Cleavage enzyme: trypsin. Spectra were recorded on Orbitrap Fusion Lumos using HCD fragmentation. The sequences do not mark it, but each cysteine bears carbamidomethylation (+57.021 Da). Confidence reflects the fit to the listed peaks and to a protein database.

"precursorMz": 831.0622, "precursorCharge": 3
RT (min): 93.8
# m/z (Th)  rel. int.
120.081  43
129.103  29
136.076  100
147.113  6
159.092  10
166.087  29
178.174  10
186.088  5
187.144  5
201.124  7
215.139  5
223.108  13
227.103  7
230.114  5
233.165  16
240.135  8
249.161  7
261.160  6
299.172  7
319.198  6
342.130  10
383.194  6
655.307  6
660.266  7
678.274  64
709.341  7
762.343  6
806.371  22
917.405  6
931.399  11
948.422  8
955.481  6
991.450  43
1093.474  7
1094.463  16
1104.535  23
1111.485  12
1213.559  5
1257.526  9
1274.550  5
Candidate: FLNTNGDWYYILGQKPEDGGGF
P(correct): 0.99
Formula: C116H159N27O35; Precursor error: +6.2 ppm; Intensity explained: 80%; Bond coverage: 11 of 21; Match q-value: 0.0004; Cleavage: one end was not made by the enzyme
Peaks accounted for: [(120.08, "imm(F)"), (136.08, "imm(Y)"), (159.09, "imm(W)"), (166.09, "y1"), (186.09, "internal GQ"), (223.11, "y2"), (227.10, "internal PE"), (233.17, "a2"), (261.16, "b2"), (299.17, "internal LGQ"), (342.13, "internal PED"), (660.27, "y7-H2O"), (678.27, "y7"), (762.34, "b7"), (806.37, "y8"), (917.41, "y9-NH3"), (931.40, "b8-NH3"), (948.42, "b8"), (991.45, "y10"), (1093.47, "b9-H2O"), (1094.46, "b9-NH3"), (1104.54, "y11"), (1111.49, "b9"), (1257.53, "b10-NH3"), (1274.55, "b10")]